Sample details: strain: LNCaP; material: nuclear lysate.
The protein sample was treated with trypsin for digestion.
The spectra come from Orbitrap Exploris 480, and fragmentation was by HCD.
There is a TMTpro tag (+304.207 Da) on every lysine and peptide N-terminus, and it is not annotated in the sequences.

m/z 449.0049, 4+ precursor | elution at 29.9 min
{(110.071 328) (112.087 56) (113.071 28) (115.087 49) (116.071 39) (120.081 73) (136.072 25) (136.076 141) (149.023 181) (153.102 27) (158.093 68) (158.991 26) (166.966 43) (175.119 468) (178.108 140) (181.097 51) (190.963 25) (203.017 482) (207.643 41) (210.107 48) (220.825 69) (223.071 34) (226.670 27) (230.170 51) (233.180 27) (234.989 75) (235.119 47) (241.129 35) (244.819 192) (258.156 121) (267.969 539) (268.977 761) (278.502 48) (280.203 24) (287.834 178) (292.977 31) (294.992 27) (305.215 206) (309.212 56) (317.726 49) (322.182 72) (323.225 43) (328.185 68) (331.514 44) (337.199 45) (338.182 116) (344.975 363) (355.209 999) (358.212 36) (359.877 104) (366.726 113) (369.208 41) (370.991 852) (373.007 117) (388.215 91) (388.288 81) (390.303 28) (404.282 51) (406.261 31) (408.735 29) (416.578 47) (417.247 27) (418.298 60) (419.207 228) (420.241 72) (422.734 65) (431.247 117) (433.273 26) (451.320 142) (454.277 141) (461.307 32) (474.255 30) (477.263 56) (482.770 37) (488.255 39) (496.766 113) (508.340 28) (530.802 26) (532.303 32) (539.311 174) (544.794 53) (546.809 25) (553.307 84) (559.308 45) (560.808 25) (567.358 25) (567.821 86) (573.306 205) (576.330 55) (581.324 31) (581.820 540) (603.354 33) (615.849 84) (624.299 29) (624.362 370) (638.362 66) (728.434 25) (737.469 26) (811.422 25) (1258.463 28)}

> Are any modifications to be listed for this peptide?
Yes. Mods: oxidation on M11.

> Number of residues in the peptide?
Residues: 12.

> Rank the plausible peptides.
RRDEMLGLVPM[+15.9949]R 90%

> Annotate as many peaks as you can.
175.119: y1
419.207: y3
210.107: y3(2+)
309.212: b2(2+)
366.726: b3(2+)
244.819: b3(3+)
431.247: b4(2+)
287.834: b4(3+)
496.766: b5(2+)
331.514: b5(3+)
553.307: b6(2+)
369.208: b6(3+)
581.820: b7(2+)
388.215: b7(3+)
638.362: b8(2+)
158.093: y1-17
258.156: y2-64
355.209: y3-64
178.108: y3-64(2+)
454.277: y4-64
567.358: y5-64
737.469: y7-64
358.212: b3-17(2+)
422.734: b4-17(2+)
488.255: b5-17(2+)
544.794: b6-17(2+)
573.306: b7-17(2+)
112.087: immonium R-17
305.215: intact tag

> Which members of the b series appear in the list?
b2, b3, b4, b5, b6, b7 and b8.